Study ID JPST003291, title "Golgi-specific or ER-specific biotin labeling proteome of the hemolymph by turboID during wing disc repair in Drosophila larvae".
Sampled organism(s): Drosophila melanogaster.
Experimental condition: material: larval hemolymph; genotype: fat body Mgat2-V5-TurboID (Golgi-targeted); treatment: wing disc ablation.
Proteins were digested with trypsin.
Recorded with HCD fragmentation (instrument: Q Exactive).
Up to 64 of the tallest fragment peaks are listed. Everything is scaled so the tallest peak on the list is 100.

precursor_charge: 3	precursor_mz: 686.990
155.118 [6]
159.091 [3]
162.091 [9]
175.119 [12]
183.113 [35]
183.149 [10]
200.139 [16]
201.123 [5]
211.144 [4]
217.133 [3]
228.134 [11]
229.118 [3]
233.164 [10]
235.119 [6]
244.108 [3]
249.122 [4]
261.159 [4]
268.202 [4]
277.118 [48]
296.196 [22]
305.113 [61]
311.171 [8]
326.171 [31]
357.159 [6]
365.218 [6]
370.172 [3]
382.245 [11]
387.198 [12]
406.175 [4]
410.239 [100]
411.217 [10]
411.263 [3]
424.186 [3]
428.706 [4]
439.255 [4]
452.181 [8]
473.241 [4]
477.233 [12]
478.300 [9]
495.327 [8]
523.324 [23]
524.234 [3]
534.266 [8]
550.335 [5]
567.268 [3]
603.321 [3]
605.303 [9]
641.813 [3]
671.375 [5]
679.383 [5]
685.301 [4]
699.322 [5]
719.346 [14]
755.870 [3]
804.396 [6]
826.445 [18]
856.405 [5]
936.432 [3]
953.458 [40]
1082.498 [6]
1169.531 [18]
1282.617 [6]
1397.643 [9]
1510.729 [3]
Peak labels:
- 175.119: y1 +R
- 387.198: y3 +PD
- 534.266: y4 +F
- 605.303: y5 +A
- 719.346: y6 +N
- 856.405: y7 +H
- 428.706: y7^2+
- 953.458: y8 +P
- 477.233: y8^2+
- 1082.498: y9 +E
- 1169.531: y10 +S
- 1282.617: y11 +I
- 641.813: y11^2+
- 1397.643: y12 +D
- 699.322: y12^2+
- 1510.729: y13 +L
- 755.870: y13^2+
- 804.396: y14^2+ +P
- 305.113: b2 +[+26.0157]-YD
- 452.181: b3 +F
- 370.172: y3-NH3
- 936.432: y8-NH3
- 162.091: a1
- 277.118: a2
- 424.186: a3
- 183.113: internal IS-H2O
- 183.149: internal PL-CO
- 201.123: internal IS
- 211.144: internal PL
- 229.118: internal LD
- 235.119: internal PH
- 326.171: internal PLD
- 439.255: internal PLDI
- 473.241: internal DFPL
- 567.268: internal PHNAF
Best candidate: [+26.0157]-YDFPLDISEPHNAFPDR
How sure: 85%
Mods: an acetaldehyde adduct on the N-terminus; Backbone bonds with an ion: 14 of 16; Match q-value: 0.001; Protein match: Larval serum protein 1 gamma chain (Lsp1gamma, P11997); Neutral mass: 2057.948 Da